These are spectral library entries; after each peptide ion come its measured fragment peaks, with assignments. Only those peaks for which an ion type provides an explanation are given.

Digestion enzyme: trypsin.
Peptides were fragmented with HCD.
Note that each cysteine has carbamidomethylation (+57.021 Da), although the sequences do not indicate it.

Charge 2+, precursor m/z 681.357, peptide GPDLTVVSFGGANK
- 120.081(28.8%) = imm. F
- 129.102(24.1%) = y1-H2O
- 147.113(18.4%) = y1
- 155.081(20.5%) = b2
- 261.155(16.7%) = y2
- 270.108(90.4%) = b3
- 355.197(37.3%) = a4
- 383.192(16.5%) = b4
- 446.235(25.5%) = y5
- 565.298(19.0%) = b6-H2O
- 593.303(21.4%) = y6
- 779.404(93.9%) = y8
- 878.472(69.6%) = y9
- 979.520(100.0%) = y10
- 1207.630(17.5%) = y12
Certainty: 0.99

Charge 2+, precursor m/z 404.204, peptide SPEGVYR
- 102.055(13.7%) = imm. E
- 136.076(39.6%) = imm. Y
- 157.097(40.7%) = a2
- 158.092(18.8%) = y1-NH3
- 175.119(78.8%) = y1
- 185.092(32.4%) = b2
- 321.155(28.0%) = y2-NH3
- 338.182(75.1%) = y2
- 360.687(52.5%) = y6 2+
- 494.272(100.0%) = y4
- 605.303(23.6%) = y5-H2O
- 623.314(97.3%) = y5
Certainty: 0.99

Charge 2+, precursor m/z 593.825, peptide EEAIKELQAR
- 175.119(8.1%) = y1
- 231.097(11.5%) = a2
- 241.082(5.0%) = b2-H2O
- 259.092(14.2%) = b2
- 312.119(15.5%) = b3-H2O
- 330.129(40.7%) = b3
- 372.722(21.0%) = y6 2+
- 374.214(8.2%) = y3
- 429.264(9.5%) = y7 2+
- 464.782(23.2%) = y8 2+
- 487.298(24.9%) = y4
- 520.297(5.0%) = y9-H2O 2+
- 520.799(5.1%) = y9-H2O 2+ iso1
- 529.304(10.1%) = y9 2+
- 584.819(80.7%) = precursor-H2O 2+
- 616.340(62.4%) = y5
- 682.339(6.4%) = b6-H2O
- 700.350(5.4%) = b6
- 727.410(7.2%) = y6-NH3
- 744.435(100.0%) = y6
- 857.519(28.8%) = y7
- 928.556(22.2%) = y8
Certainty: 0.99